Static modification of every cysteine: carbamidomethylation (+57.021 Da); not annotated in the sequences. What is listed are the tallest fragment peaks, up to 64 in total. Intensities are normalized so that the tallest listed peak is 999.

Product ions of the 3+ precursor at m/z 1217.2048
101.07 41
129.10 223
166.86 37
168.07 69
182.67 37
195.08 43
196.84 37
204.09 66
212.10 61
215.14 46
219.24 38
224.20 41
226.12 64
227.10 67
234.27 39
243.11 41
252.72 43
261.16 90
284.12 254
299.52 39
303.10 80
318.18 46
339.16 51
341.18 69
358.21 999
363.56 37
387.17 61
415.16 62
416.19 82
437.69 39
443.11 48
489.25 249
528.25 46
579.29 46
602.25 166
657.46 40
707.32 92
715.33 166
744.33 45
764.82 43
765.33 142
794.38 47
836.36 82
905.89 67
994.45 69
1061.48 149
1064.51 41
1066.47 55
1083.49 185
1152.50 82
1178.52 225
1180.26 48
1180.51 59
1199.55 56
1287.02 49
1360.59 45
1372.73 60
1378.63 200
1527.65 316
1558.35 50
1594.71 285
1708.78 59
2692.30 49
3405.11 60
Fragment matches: [(101.07, "immonium Q"), (129.10, "y(1)-H2O"), (212.10, "int(PN)"), (226.12, "int(QP)"), (227.10, "int(PE)"), (243.11, "int(NQ)"), (261.16, "y(2)"), (284.12, "int(PEG)"), (341.18, "y(3)-NH3"), (358.21, "y(3)"), (415.16, "int(PEGM)"), (489.25, "y(4)"), (528.25, "int(PEGMI)"), (579.29, "b(6)"), (707.32, "y(6)"), (794.38, "b(8)"), (836.36, "y(7)"), (905.89, "b(18)(2+)"), (994.45, "b(10)-H2O"), (1061.48, "y(19)(2+)"), (1083.49, "b(11)"), (1152.50, "b(12)-H2O"), (1178.52, "y(10)"), (1378.63, "y(12)"), (1527.65, "b(15)"), (1594.71, "y(14)")]
Candidate: ALHGEATNSMASDNQPEGMISESLDNLESMMPNK at M+1 [highly likely]
PTMs: none
Molecular formula: C147H238N42O58S4
Intensity explained: 65%
Bond coverage: 13 of 33
From protein: Double-stranded RNA-specific adenosine deaminase (ADAR, P55265)
Protein positions: 679-712
Protein's organism: Homo sapiens
Observed mass: 3648.593 Da (M+1 peak)
Residues the ladder does not order: A1-A6, T7-N8, S9-A11, S12-Q15, P16-G18, M19-I20, S21-E22, S23-L24, D25-L27, S29-M30, N33-K34

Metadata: Species of origin: Homo sapiens. Recorded for this sample: method: strong cation exchange fractionation; extract: strong cation exchange peptide fraction; fraction: SCX fraction 5. The sample was digested using trypsin. The technique used to fragment the peptides was HCD.